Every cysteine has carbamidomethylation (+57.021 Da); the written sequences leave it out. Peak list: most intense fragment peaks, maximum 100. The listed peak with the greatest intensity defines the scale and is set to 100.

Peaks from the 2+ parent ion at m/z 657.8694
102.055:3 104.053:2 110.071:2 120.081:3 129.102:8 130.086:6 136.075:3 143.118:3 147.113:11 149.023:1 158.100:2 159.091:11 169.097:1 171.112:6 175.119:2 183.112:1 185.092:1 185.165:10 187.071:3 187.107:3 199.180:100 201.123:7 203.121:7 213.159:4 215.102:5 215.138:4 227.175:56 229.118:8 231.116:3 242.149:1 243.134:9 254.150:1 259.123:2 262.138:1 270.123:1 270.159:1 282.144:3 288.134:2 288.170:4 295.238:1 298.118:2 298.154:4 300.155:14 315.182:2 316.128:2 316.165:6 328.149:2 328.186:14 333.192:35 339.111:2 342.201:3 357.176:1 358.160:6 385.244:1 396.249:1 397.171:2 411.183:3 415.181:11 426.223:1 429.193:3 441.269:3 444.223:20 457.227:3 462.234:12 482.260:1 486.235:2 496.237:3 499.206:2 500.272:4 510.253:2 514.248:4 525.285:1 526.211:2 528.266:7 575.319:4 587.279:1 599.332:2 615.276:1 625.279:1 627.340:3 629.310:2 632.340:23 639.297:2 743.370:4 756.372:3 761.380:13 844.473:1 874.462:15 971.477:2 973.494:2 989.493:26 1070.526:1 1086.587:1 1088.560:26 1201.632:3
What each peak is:
a2+	199.180
b2+	227.175
y2+	333.192
y8+	989.493
y9+	1088.560
y5+	632.340
y3-H2O+	444.223
y7+	874.462
internal LEG	300.155
internal LVD	328.186
y6+	761.380
y3+	462.234
internal DLEG	415.181
y1+	147.113
imm W	159.091
internal LV-CO	185.165
internal LE	243.134
internal DL	229.118
y1-H2O+	129.102
internal DL-CO	201.123
internal DLE	358.160
y1-NH3+	130.086
y2-NH3+	316.165
internal GL	171.112
internal VD	215.102
y4+	575.319
internal LV	213.159
y6-H2O+	743.370
internal LE-CO	215.138
internal GL-CO	143.118
internal VDLE	457.227
b4+	441.269
internal EG	187.071
internal LEG-H2O	282.144
imm E	102.055
internal VD-CO	187.107
internal GLEW	486.235
internal EW	316.128
internal EW-H2O	298.118
y2-H2O+	315.182
internal EW-CO	288.134
y8-H2O+	971.477
Proposed sequence: ILVDLEGLEWK (0.99)
Theoretical neutral mass: 1313.7231 Da
Mass error: +0.9 ppm
Share of listed intensity explained: 81%
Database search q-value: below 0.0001
Protein match: Alpha-1,4 glucan phosphorylase (A0A3Q0KNL7)
Protein positions: 346-356
Measured neutral mass: 1313.724 Da

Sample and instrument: Sampled organism(s): Schistosoma mansoni. Experimental condition: material: male posterior third (back end); time: adult, 45 days after mouse infection; sex: male. Proteins were subjected to digestion with trypsin.